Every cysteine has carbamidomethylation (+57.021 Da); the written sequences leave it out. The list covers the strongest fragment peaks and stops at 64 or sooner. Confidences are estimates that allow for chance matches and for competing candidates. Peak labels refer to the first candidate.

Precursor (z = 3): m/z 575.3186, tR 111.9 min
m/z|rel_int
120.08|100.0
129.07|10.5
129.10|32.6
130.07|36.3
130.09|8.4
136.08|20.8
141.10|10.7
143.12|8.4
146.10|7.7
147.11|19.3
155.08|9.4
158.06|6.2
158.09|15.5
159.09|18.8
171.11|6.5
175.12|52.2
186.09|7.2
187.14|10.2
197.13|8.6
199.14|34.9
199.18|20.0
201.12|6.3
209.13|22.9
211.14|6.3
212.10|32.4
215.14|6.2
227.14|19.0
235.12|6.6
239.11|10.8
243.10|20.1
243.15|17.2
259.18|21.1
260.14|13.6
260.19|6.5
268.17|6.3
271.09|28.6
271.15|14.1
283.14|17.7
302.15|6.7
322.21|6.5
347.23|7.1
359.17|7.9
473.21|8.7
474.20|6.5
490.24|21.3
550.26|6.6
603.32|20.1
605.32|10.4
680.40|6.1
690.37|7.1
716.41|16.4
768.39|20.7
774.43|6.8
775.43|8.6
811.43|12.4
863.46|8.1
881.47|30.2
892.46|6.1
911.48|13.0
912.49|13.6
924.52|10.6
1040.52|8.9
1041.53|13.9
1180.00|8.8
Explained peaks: 175.12 = y1, 271.09 = b2, 490.24 = y3, 243.10 = a2, 603.32 = y4, 159.09 = imm(W), 716.41 = y5, 158.09 = y1-NH3, 473.21 = y3-NH3, 268.17 = int(PAV)
Best candidate: (+26.02)-DELKPAVTQLLWER
Reliability: 0.40
Could also be: n/a

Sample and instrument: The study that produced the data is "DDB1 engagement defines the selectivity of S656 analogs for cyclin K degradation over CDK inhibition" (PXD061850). Source species: Homo sapiens. Sample conditions: strain: OCI-AML5; material: cells. For digestion, trypsin was used. Measured on Q Exactive HF (HCD).